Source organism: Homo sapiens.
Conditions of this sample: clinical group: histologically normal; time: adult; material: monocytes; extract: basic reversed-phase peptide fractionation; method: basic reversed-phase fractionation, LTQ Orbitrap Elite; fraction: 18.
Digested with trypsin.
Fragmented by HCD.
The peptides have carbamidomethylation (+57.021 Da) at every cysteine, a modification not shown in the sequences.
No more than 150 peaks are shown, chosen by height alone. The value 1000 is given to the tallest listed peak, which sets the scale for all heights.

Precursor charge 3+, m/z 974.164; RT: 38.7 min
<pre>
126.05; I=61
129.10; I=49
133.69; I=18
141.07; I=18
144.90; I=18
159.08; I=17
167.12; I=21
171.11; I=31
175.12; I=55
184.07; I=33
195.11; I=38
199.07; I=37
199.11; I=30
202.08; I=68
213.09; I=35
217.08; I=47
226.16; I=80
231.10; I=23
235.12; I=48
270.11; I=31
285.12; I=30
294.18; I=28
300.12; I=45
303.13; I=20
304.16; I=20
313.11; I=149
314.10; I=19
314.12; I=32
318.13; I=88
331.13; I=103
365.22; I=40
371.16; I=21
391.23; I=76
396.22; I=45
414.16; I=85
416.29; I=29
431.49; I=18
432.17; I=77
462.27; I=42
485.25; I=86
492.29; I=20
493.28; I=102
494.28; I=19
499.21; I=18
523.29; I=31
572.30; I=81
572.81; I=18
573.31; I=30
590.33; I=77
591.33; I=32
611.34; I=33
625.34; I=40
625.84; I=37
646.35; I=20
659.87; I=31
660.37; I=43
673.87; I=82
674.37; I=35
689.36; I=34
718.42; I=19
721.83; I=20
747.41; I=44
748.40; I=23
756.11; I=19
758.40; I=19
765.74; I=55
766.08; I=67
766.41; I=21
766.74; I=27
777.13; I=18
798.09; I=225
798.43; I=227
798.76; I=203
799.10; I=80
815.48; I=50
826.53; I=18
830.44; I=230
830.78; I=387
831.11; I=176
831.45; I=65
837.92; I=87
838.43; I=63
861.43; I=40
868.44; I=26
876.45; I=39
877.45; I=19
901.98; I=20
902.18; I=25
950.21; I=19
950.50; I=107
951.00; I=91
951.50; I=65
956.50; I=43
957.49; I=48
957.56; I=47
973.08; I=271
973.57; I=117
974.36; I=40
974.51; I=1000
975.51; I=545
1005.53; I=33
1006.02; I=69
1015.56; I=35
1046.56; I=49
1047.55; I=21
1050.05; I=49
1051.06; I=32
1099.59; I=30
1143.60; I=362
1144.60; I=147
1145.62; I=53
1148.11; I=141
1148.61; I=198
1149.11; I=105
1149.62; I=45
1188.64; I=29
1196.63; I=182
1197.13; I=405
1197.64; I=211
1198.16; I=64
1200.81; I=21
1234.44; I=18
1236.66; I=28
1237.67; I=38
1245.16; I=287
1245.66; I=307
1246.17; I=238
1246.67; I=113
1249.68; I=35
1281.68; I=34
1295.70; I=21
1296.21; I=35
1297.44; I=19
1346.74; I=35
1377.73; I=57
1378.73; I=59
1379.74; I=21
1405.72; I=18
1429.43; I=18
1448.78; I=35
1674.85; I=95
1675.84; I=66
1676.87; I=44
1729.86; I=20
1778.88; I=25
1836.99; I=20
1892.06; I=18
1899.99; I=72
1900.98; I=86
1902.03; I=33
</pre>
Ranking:
1. [Carbamyl]-ASETPPPVAQPKPEAPHPGLETTLQER, 0.99
Mods: carbamylation on the N-terminus
Elemental formula: C127H202N36O43
Monoisotopic mass: 2919.4726 Da
Bonds covered: 20 of 26
Species: Homo sapiens
Precursor neutral mass: 2919.470 Da
Peak labels:
167.12 int PP-CO
171.11 int VA
175.12 y1
184.07 b2-H2O
195.11 int PP
199.07 int SE-H2O
199.11 int TP
202.08 b2
213.09 int ET-H2O
217.08 int SE
226.16 int PK
231.10 int ET
235.12 int PH
294.18 int PPV
300.12 int SET-H2O
303.13 a3
304.16 y2
313.11 b3-H2O
314.12 b3-H2O isotope
318.13 int SET
331.13 b3
365.22 int PPVA
391.23 int PPPV
396.22 int PVAQ
414.16 b4-H2O
432.17 b4
462.27 int PPPVA
493.28 int PPVAQ
494.28 int PPVAQ isotope
523.29 int PKPEA
572.30 y10^2
572.81 y10^2 isotope
590.33 int PPPVAQ
591.33 int PPPVAQ isotope
646.35 y5
689.36 y12^2
747.41 y6
837.92 y15^2
876.45 y7
877.45 y7 isotope
901.98 y16^2
950.50 y17^2
951.00 y17^2 isotope
951.50 y17^2 2nd isotope
957.49 b19-H2O^2
1005.53 y18-H2O^2
1006.02 y18-NH3^2
1046.56 y9
1050.05 y19^2
1099.59 y20^2
1143.60 y10
1144.60 y10 isotope
1148.11 y21^2
1148.61 y21^2 isotope
1149.11 y21^2 2nd isotope
1149.62 y21^2 3rd isotope
1196.63 y22^2
1197.13 y22^2 isotope
1197.64 y22^2 2nd isotope
1236.66 y23-NH3^2
1245.16 b24^2
1245.66 b24^2 isotope
1246.17 b24^2 2nd isotope
1246.67 b24^2 3rd isotope
1295.70 y24^2
1296.21 y24^2 isotope
1377.73 y12
1378.73 y12 isotope
1379.74 y12 2nd isotope
1448.78 y13
1674.85 y15
1899.99 y17
1900.98 y17 isotope